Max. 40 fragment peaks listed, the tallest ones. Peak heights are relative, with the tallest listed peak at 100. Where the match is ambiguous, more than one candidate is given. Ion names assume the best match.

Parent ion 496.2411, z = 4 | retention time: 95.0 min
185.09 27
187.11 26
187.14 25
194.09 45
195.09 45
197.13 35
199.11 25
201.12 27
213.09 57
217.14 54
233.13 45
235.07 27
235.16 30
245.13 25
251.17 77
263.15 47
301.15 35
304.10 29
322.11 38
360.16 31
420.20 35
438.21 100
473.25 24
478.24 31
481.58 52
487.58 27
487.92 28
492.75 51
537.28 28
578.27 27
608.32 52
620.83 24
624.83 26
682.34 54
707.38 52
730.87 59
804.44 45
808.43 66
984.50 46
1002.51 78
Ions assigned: y3 +N(-nh3)GK = 301.15; y4 +H = 438.21; y5 +V = 537.28; y6 +A = 608.32; y7 +V = 707.38; y8 +T = 808.43; y9^2+ +H = 473.25; y10 +G = 1002.51; y12^2+ +FV = 624.83; y13^2+ +D = 682.34; y14^2+ +P = 730.87; y14^3+ = 487.58; b3 +SSM(ox) = 322.11; y2-NH3 = 187.11; y4-H2O = 420.20; y10-H2O = 984.50; y10-H2O^2+ = 492.75; b3-H2O = 304.10; int SP = 185.09; int GH = 195.09; int IS = 201.12; int PD = 213.09; int SM(ox) = 235.07; int PDF = 360.16; y14^3+ M+1 = 487.92
Putative IDs:
1) SSM(ox)ISPDFVGHTVAVHN(-nh3)GK [medium]

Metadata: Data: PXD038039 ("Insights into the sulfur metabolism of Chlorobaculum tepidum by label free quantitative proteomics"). The sample under study is from Chlorobaculum tepidum TLS. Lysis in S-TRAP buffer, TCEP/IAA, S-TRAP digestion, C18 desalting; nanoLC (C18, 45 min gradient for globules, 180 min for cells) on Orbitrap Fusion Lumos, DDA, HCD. Conditions of this sample: material: whole cell lysate; time: 40 hours post incubation. Digestion: trypsin. Note that fragmentation was by HCD.